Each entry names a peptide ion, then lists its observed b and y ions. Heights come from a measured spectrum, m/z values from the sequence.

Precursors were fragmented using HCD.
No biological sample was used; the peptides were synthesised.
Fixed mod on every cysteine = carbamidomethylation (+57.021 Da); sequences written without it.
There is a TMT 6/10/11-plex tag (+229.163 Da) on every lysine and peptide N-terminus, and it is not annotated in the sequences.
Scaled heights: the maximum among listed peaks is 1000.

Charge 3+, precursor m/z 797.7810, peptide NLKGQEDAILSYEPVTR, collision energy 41
• 175.119 (720) <y1>
• 276.167 (110) <y2>
• 344.213 (550) <b1>
• 375.235 (20) <y3>
• 407.781 (70) <b3(2+)>
• 436.292 (50) <b4(2+)>
• 457.297 (240) <b2>
• 472.288 (610) <y4>
• 500.321 (130) <b5(2+)>
• 564.843 (80) <b6(2+)>
• 601.330 (70) <y5>
• 622.356 (1000) <b7(2+)>
• 632.333 (50) <y11(2+)>
• 657.875 (320) <b8(2+)>
• 714.417 (120) <b9(2+)>
• 764.394 (60) <y6>
• 814.555 (30) <b3>
• 851.426 (120) <y7>
• 964.510 (110) <y8>
• 1077.594 (40) <y9>
• 1148.631 (120) <y10>
• 1243.705 (70) <b7>
• 1263.658 (30) <y11>

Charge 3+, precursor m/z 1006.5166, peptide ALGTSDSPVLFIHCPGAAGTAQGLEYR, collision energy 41
• 175.119 (110) <y1>
• 301.207 (190) <b1>
• 338.182 (250) <y2>
• 414.291 (160) <b2>
• 467.225 (30) <y3>
• 471.313 (130) <b3>
• 572.361 (220) <b4>
• 580.309 (30) <y4>
• 637.330 (70) <y5>
• 659.393 (130) <b5>
• 765.389 (60) <y6>
• 774.419 (800) <b6>
• 836.426 (90) <y7>
• 861.452 (1000) <b7>
• 864.453 (20) <b14(2+)>
• 937.474 (40) <y8>
• 941.490 (20) <b16(2+)>
• 958.504 (100) <b8>
• 994.495 (140) <y9>
• 1057.573 (780) <b9>
• 1065.532 (120) <y10>
• 1136.569 (70) <y11>
• 1170.657 (410) <b10>
• 1193.591 (140) <y12>
• 1290.644 (1000) <y13>
• 1317.725 (210) <b11>
• 1430.809 (60) <b12>
• 1450.674 (290) <y14>
• 1587.733 (160) <y15>
• 1700.817 (30) <y16>
• 1847.886 (20) <y17>

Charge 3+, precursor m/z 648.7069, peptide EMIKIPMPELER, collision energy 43
• 175.119 (1000) <y1>
• 304.162 (60) <y2>
• 322.174 (30) <y5(2+)>
• 359.213 (450) <b1>
• 417.246 (310) <y3>
• 480.801 (950) <b4(2+)>
• 490.253 (360) <b2>
• 537.343 (780) <b5(2+)>
• 546.288 (20) <y4>
• 585.870 (80) <b6(2+)>
• 603.337 (210) <b3>
• 643.341 (250) <y5>
• 651.390 (420) <b7(2+)>
• 671.392 (50) <y9(2+)>
• 727.934 (50) <y10(2+)>
• 764.438 (110) <b9(2+)>
• 774.381 (50) <y6>
• 793.454 (80) <y11(2+)>
• 871.434 (540) <y7>
• 885.501 (60) <b11(2+)>
• 960.595 (40) <b4>
• 984.518 (90) <y8>
• 1073.679 (40) <b5>